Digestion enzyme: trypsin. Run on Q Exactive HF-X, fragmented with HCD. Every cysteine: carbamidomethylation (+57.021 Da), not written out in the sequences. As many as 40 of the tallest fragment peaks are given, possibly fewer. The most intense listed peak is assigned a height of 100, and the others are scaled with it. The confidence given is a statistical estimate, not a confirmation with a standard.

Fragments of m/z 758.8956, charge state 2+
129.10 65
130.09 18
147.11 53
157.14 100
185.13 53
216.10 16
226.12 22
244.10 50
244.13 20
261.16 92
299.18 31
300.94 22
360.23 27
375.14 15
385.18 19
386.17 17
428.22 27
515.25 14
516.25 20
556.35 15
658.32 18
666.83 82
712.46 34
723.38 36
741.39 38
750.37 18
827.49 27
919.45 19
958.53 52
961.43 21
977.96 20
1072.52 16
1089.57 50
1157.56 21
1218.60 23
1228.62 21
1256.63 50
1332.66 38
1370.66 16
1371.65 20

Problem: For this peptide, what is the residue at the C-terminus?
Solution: It is lysine (K).

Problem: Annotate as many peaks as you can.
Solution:
157.14,a2
261.16,y2
666.83,y11^2
129.10,y1-H2O
147.11,y1
185.13,b2
958.53,y8
1089.57,y9
1256.63,b11
244.10,int(NE)
1332.66,y11
723.38,y12^2
712.46,y6
299.18,b3
428.22,b4
827.49,y7
360.23,y3
1157.56,b10
961.43,b8
244.13,y2-NH3
750.37,p-NH3^2
658.32,y11-NH3^2
130.09,y1-NH3
216.10,int(NE-CO)
375.14,int(NEM)
556.35,y5

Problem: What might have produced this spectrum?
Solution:
1. AINEMMDRPVVNK | 0.99

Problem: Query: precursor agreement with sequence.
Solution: The m/z calculates to 758.8842, so the error is +15.1 ppm.